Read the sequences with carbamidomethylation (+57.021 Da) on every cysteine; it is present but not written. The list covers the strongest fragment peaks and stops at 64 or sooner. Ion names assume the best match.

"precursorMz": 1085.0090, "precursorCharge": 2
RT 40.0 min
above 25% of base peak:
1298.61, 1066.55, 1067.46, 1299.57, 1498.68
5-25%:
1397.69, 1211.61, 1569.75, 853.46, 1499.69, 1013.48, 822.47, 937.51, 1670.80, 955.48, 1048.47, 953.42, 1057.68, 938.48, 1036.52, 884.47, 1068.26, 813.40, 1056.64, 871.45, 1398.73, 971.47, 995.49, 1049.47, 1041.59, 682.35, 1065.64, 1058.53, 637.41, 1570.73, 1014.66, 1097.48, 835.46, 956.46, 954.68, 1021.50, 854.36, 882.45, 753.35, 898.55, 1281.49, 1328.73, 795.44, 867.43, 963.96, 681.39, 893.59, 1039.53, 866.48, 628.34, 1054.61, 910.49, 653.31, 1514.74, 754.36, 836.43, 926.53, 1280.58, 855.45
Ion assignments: 637.41 y5; 653.31 b7-H2O; 822.47 y7; 853.46 b9-H2O; 871.45 b9; 937.51 y8; 963.96 y18^2; 1054.61 b11-H2O; 1097.48 y9; 1211.61 y10; 1280.58 y11-H2O; 1281.49 y11-NH3; 1298.61 y11; 1299.57 y11 13C; 1397.69 y12; 1398.73 y12 13C; 1498.68 y13; 1499.69 y13 13C; 1514.74 b15-H2O; 1569.75 y14; 1570.73 y14 13C; 1670.80 y15
Best match: LEAGQTATVSNCDGQTFEIK
Confidence: secure
Chemical formula: C90H145N25O35S | Precursor error: -1.0 ppm | Matched intensity: 46% | Bonds covered: 11 of 19 | Protein match: Glycine--tRNA ligase (CHLRE_05g233800v5, A0A2K3DRT1) | Protein's organism: Chlamydomonas reinhardtii | Precursor neutral mass: 2168.003 Da | Order taken from the database: L1-E2, A3-Q5, G14-Q15, T16-K20

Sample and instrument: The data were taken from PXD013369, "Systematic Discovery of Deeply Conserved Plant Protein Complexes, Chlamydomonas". The analysed material came from Chlamydomonas reinhardtii. Experimental condition: run type: fraction series; material: whole cells; fraction: 50. enzyme=trypsin. Fragmentation = CID. Fragments were measured at unit resolution, so match them within 0.5 m/z.